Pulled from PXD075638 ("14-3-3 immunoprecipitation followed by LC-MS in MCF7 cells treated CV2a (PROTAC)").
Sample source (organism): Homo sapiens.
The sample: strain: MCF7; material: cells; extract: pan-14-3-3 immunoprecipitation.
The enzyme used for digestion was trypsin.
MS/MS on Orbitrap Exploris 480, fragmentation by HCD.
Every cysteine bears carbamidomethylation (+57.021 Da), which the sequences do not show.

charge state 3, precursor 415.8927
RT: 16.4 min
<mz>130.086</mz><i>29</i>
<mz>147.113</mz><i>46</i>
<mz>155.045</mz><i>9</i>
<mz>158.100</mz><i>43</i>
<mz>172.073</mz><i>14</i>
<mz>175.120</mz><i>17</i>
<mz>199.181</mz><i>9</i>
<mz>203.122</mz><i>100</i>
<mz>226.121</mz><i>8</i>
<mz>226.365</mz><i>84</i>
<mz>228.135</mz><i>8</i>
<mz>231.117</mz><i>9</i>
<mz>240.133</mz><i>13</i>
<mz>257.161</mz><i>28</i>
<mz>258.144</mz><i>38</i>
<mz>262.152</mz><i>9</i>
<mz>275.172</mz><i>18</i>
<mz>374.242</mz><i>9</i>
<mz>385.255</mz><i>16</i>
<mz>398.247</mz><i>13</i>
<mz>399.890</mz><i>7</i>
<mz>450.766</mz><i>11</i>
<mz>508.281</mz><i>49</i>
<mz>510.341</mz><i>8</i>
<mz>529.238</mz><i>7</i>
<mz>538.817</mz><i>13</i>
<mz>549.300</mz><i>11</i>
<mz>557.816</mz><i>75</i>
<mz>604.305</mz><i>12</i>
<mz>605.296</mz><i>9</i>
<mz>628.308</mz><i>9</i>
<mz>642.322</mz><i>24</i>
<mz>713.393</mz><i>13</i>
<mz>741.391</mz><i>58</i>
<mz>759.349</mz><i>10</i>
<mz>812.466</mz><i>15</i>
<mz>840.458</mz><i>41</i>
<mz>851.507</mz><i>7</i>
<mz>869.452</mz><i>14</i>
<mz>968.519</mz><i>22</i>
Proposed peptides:
  MVDREQLVQK | high
Molecular formula: C52H92N16O17S
Precursor mass error: +1.3 ppm
Share of listed intensity explained: 48%
Backbone bonds with an ion: 7 of 9
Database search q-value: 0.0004
Taxon: Homo sapiens
Annotation: 130.09 (y1-NH3) | 147.11 (y1) | 203.12 (a2) | 228.14 (VQ internal) | 231.12 (b2) | 257.16 (y2-H2O) | 258.14 (y2-NH3) | 275.17 (y2) | 374.24 (y3) | 450.77 (y7(2+)) | 508.28 (y8(2+)) | 529.24 (DREQ internal) | 549.30 (y9-NH3(2+)) | 557.82 (y9(2+)) | 759.35 (b6)